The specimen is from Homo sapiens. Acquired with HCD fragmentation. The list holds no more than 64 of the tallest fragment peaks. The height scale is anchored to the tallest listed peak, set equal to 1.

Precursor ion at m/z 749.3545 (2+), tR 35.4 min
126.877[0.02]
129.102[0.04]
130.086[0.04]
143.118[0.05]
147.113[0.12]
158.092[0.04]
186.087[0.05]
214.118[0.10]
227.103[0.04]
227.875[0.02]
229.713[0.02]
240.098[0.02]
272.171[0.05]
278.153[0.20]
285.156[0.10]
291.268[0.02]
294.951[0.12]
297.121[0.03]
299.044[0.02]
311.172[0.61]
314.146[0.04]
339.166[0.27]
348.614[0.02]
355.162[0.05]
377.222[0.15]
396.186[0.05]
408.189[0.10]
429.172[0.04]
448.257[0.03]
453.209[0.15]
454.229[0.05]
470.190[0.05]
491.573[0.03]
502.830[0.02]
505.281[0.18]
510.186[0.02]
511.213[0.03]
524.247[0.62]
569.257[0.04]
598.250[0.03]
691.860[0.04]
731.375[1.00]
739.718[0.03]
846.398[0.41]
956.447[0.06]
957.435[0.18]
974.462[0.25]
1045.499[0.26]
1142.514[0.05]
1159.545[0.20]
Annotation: 129.102 [y_1-H2O] | 130.086 [y_1-NH3] | 147.113 [y_1] | 158.092 [NA-CO internal] | 186.087 [NA internal] | 214.118 [VN internal] | 227.103 [PE internal] | 240.098 [b_3] | 278.153 [y_2] | 285.156 [AVN internal] | 311.172 [a_4] | 314.146 [NAQ internal] | 339.166 [b_4] | 355.162 [PEGA internal] | 377.222 [y_3] | 429.172 [NAQD internal] | 448.257 [y_4] | 453.209 [b_5] | 454.229 [PEGAV internal] | 470.190 [QDPE internal] | 505.281 [y_5] | 524.247 [b_6] | 731.375 [y_7] | 846.398 [y_8] | 956.447 [y_9-H2O] | 957.435 [y_9-NH3] | 974.462 [y_9] | 1045.499 [y_10] | 1142.514 [y_11-NH3] | 1159.545 [y_11]
Potential peptides:
1. [Gln->pyro-Glu]-QGAVNAQDPEGAVMK	99%
Share of listed intensity explained: 88%
Cleavages seen: 11 of 14
Protein match: Leucine-rich repeat-containing protein 27 (LRRC27, Q9C0I9)
Location: 212-226